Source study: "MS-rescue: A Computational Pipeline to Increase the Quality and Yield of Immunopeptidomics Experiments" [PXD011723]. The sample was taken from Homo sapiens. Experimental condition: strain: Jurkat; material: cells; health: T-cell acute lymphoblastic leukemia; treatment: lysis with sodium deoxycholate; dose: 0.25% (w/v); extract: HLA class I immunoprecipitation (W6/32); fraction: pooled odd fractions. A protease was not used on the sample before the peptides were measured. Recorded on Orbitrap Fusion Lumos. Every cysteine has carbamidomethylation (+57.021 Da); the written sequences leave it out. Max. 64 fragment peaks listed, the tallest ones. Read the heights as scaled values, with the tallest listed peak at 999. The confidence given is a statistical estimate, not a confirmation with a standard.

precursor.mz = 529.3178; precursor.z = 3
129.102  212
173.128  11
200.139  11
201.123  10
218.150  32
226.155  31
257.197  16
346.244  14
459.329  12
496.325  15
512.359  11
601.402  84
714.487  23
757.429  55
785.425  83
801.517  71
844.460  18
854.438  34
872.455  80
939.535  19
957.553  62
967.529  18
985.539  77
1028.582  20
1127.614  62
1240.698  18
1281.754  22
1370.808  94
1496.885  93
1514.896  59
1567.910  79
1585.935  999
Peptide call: SKERNGLSLAALKKA
Reliability: 0.98
PTMs: none; Elemental formula: C68H124N22O21; Monoisotopic mass: 1584.9311 Da; Error: +0.3 ppm; Matched intensity: 77%; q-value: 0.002; Protein match: Histone H1.5 (H1-5, P16401); Protein positions: 54-68; Taxon: Homo sapiens; Precursor neutral mass: 1584.932 Da; Residues the ladder does not order: S1-K2, E3-L7
What each peak is:
129.102  212 = unknown
173.128  11 = unknown
200.139  11 = y(2)-18
201.123  10 = y(2)-17
218.150  32 = y(2)
226.155  31 = unknown
257.197  16 = unknown
346.244  14 = y(3)
459.329  12 = y(4)
496.325  15 = unknown
512.359  11 = unknown
601.402  84 = y(6)
714.487  23 = y(7)
757.429  55 = a(7)
785.425  83 = b(7)
801.517  71 = y(8)
844.460  18 = a(8)
854.438  34 = b(8)-18
872.455  80 = b(8)
939.535  19 = unknown
957.553  62 = unknown
967.529  18 = b(9)-18
985.539  77 = b(9)
1028.582  20 = unknown
1127.614  62 = b(11)
1240.698  18 = b(12)
1281.754  22 = unknown
1370.808  94 = y(13)
1496.885  93 = b(14)
1514.896  59 = unknown
1567.910  79 = unknown
1585.935  999 = prec